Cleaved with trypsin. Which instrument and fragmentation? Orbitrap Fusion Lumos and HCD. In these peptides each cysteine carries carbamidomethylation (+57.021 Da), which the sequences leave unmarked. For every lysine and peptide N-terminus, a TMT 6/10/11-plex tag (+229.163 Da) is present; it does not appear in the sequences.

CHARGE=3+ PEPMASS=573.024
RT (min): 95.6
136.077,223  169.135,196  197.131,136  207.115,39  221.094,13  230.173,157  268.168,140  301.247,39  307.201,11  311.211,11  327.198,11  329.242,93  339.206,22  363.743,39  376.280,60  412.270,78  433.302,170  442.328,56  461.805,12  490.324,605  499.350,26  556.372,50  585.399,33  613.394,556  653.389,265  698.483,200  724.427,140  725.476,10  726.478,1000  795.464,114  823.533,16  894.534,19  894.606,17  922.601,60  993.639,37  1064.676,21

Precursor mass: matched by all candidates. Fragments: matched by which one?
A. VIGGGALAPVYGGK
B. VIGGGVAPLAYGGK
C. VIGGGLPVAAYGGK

Final answer: C, VIGGGLPVAAYGGK. Matched b and y ions per candidate: 11 for A, 13 for B and 18 for C.

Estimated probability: 0.99
Ions assigned:
mz,ion
136.077,imm(Y)
169.135,int PV-CO
197.131,int PV
221.094,int YG
230.173,tag ion
268.168,int GLP
301.247,a1
327.198,y4++
329.242,b1
339.206,int PVAA
376.280,y1
433.302,y2
442.328,b2
490.324,y3
499.350,b3
556.372,b4
585.399,a5
613.394,b5
653.389,y4
698.483,a6
724.427,y5
726.478,b6
795.464,y6
823.533,b7
894.534,y7
894.606,a8
922.601,b8
993.639,b9
1064.676,b10